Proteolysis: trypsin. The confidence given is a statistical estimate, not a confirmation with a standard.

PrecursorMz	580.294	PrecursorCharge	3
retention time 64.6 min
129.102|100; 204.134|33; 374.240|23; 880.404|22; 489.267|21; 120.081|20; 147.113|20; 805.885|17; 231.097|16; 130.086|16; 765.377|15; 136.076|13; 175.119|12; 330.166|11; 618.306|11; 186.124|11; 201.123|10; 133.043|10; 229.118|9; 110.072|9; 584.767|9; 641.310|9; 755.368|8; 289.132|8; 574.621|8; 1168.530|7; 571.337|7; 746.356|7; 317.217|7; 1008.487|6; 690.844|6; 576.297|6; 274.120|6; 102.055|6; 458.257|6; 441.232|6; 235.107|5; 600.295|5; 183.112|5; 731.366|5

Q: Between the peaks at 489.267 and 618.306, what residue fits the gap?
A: Spacing 129.039 -> glutamate (E), residue mass 129.043.

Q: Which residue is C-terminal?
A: Lysine, symbol K.

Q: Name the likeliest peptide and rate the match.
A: KTEVLC[Carbamidomethyl]KDFEDGIGK, confident

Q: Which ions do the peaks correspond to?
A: immonium E (102.055), immonium F (120.081), y1-H2O (129.102), y1-NH3 (130.086), immonium C(cam) (133.043), y1 (147.113), y2-H2O (186.124), internal EV-CO (201.123), y2 (204.134), internal EV (229.118), internal TE (231.097), internal LC[Carbamidomethyl] (274.120), internal C[Carbamidomethyl]K (289.132), y3 (317.217), internal TEV (330.166), y4 (374.240), b4-NH3 (441.232), b4 (458.257), y5 (489.267), b5 (571.337), precursor-NH3+++ (574.621), y10++ (584.767), y6-H2O (600.295), y6 (618.306), y11++ (641.310), y12++ (690.844), b6 (731.366), y13-H2O++ (746.356), y13++ (755.368), y7 (765.377), y14++ (805.885), y8 (880.404), y9 (1008.487), y10 (1168.530)